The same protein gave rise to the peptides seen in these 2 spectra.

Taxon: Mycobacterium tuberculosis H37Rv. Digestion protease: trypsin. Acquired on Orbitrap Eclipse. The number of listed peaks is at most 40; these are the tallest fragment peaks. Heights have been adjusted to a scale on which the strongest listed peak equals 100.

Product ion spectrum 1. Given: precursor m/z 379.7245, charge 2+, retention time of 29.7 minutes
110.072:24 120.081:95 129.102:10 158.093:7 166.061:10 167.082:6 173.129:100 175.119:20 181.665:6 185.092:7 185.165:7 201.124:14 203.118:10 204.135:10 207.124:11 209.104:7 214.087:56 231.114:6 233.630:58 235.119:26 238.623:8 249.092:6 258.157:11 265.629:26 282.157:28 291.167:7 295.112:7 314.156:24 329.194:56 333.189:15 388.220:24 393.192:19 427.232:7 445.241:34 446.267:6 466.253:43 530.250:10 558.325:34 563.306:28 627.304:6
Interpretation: TVLGPSGK (confidence 0.99)
Peak annotations: 204.135 y2 | 291.167 y3 | 388.220 y4 | 445.241 y5 | 558.325 y6 | 201.124 b2 | 129.102 y1-H2O | 427.232 y5-H2O | 173.129 a2

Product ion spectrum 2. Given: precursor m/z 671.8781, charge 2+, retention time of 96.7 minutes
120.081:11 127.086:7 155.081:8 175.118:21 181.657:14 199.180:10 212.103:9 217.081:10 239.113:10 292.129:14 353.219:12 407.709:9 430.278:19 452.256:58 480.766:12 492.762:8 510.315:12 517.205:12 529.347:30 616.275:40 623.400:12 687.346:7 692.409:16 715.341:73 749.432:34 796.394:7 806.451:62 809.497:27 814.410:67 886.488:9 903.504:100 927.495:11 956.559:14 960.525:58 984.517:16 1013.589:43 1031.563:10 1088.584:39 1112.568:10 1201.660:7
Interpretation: DTLGFSVLHVVR (confidence 0.99)
Peak annotations: 175.118 y1 | 510.315 y4 | 623.400 y5 | 809.497 y7 | 956.559 y8 | 1013.589 y9 | 217.081 b2 | 120.081 immonium F

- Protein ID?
  Probable fatty acid synthase Fas (Fatty acid synthetase) (fas, P95029).